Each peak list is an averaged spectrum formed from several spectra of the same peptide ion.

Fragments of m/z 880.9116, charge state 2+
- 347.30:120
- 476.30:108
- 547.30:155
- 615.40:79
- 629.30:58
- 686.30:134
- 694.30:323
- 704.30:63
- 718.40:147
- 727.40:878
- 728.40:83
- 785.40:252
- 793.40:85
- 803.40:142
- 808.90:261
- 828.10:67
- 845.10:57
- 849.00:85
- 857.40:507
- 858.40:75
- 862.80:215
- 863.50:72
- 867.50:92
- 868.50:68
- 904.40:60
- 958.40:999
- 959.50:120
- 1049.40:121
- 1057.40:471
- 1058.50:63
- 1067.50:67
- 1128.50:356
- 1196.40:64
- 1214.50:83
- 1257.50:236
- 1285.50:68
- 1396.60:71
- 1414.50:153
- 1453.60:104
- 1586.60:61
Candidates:
#1 GSYPVEAVTYM[Oxidation]AETAR | 99%
PTMs: oxidation on M11
Theoretical neutral mass: 1759.8087 Da
Matched intensity: 89%
Backbone bonds with an ion: 12 of 15
From protein: Pyruvate kinase (pyk1, Q10208)
Species: Schizosaccharomyces pombe
Order not fixed by the main ion series: G1-S2, P4-V5, T14-A15
Identified fragments: y8 (958.40); y13++ (727.40); y7 (857.40); y9 (1057.40); y10 (1128.50); y6 (694.30); y14++ (808.90); b8-H2O (785.40); y11 (1257.50); y5 (547.30); b13 (1414.50); y13-H2O++ (718.40); b8 (803.40); b7-H2O (686.30); b10-H2O (1049.40); y3 (347.30); y8 M+1 (959.50); y4 (476.30); y13 (1453.60); b11 (1214.50); b6-H2O (615.40); y7 M+1 (858.40); b13-H2O (1396.60); b12 (1285.50); b10 (1067.50); b11-H2O (1196.40); y9 M+1 (1058.50); b7 (704.30); b15 (1586.60); b9 (904.40); y11++ (629.30)

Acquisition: The sample is from Schizosaccharomyces pombe. Which fragmentation method? CID. Fragment tolerance: 0.5 m/z.